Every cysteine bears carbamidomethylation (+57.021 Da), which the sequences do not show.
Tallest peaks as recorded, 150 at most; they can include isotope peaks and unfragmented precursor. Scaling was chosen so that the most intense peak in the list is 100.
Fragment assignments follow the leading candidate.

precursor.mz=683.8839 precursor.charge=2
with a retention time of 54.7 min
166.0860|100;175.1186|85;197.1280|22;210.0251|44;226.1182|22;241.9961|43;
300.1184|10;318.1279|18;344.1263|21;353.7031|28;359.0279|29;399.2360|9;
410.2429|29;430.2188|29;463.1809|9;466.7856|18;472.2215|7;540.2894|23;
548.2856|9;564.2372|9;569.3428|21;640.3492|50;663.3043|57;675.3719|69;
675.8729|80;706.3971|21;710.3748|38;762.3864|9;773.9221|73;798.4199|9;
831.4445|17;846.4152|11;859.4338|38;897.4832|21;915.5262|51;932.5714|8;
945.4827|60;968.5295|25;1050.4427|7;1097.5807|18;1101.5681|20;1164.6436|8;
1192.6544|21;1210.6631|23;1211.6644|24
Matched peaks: [(175.1186, "y1"), (353.7031, "b6²⁺"), (399.2360, "b3"), (410.2429, "b7²⁺"), (466.7856, "b8²⁺"), (540.2894, "y9-H2O²⁺"), (548.2856, "y4"), (569.3428, "b5"), (675.3719, "precursor-NH3²⁺"), (675.8729, "precursor-NH3²⁺ isotope"), (706.3971, "b6"), (798.4199, "y6"), (897.4832, "y7"), (915.5262, "b8-NH3"), (932.5714, "b8"), (968.5295, "y8"), (1097.5807, "y9"), (1192.6544, "b10"), (1210.6631, "y10"), (1211.6644, "y10 isotope")]
Peptide call: RIEAVHLLMER
Reliability: very strong
Modified residues: none
Intensity explained: 44%
Precursor neutral mass: 1365.753 Da
Residues the ladder does not order: M9-E10

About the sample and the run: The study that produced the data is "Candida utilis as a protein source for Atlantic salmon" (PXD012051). This one is from Salmo salar. Enzymatic digestion was performed using trypsin. The instrument used was Q Exactive.